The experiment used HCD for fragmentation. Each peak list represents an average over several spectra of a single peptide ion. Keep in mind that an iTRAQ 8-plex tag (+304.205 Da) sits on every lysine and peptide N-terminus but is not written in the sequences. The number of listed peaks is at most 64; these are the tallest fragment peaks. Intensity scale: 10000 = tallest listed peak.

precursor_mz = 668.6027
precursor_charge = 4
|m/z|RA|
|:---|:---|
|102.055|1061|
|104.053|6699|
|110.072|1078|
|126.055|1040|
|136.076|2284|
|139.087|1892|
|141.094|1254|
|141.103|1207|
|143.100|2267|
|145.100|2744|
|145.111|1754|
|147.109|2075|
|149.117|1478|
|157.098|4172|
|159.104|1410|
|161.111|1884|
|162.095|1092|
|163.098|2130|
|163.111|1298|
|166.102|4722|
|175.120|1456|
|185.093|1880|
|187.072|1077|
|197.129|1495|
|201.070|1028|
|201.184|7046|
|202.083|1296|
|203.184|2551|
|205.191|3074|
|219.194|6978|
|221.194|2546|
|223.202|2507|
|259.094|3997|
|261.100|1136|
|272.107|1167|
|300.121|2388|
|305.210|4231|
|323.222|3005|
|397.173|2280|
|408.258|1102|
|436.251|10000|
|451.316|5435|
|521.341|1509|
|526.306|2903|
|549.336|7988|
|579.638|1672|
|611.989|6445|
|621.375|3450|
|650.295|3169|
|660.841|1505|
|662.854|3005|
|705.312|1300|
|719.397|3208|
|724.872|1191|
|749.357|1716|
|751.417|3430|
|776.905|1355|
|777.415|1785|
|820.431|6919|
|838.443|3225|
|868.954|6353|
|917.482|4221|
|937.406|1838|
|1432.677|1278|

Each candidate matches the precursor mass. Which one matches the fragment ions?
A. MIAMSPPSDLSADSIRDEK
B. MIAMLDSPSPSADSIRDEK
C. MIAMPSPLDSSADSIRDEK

Answer: A
Compare the matched b and y ions: 14 for A, 6 for B and 9 for C.

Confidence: secure, 99%
Peak assignments: 102.055 -> E immonium; 104.053 -> M immonium; 157.098 -> SP-CO internal; 185.093 -> SP internal; 187.072 -> AD internal; 300.121 -> PSD internal; 305.210 -> intact tag; 397.173 -> PPSD internal; 408.258 -> a1; 436.251 -> b1; 451.316 -> y1; 521.341 -> a2; 526.306 -> y6++; 549.336 -> b2; 579.638 -> y13+++; 611.989 -> y14+++; 662.854 -> y9++; 719.397 -> y10++; 751.417 -> b4; 776.905 -> y11++; 777.415 -> y11++ 13C; 820.431 -> y12++; 838.443 -> b5; 868.954 -> y13++; 917.482 -> y14++